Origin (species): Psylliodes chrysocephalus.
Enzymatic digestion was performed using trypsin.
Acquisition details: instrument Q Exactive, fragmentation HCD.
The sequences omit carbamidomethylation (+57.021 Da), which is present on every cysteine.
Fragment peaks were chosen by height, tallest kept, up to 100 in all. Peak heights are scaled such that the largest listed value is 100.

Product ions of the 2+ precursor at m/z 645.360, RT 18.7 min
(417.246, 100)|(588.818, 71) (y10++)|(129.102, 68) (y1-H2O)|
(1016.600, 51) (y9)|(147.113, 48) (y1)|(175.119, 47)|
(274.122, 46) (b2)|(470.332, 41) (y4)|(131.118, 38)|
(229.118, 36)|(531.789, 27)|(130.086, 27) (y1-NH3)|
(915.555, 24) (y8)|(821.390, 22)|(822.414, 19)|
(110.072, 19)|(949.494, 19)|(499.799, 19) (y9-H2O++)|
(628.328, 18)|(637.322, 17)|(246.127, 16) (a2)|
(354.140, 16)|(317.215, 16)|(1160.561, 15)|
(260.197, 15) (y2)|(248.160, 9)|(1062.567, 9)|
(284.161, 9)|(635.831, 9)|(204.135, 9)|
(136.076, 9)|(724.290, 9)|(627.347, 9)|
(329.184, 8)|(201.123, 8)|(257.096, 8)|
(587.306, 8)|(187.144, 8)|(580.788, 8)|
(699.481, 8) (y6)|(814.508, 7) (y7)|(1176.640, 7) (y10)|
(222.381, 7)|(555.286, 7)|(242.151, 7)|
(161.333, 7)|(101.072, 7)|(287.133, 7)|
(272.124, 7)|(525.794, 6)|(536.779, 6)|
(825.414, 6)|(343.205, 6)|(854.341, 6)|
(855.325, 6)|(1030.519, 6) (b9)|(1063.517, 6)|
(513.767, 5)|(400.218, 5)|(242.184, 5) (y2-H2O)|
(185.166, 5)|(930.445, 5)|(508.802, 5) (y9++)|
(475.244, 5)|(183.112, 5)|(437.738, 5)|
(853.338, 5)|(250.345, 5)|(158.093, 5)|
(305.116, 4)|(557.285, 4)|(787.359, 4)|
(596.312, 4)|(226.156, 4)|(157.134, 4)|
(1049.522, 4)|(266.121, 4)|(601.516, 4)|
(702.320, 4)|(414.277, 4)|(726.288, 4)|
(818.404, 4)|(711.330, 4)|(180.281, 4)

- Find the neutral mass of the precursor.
  1288.705 Da, from (m/z − 1.00728) × 2.

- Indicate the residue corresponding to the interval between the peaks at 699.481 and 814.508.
  The distance between the peaks is 115.027, which fits the residue mass of aspartate (D), 115.027.

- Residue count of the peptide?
  It has 11 residues.

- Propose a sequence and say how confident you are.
  1) ICTTDTKPIIK | 0.99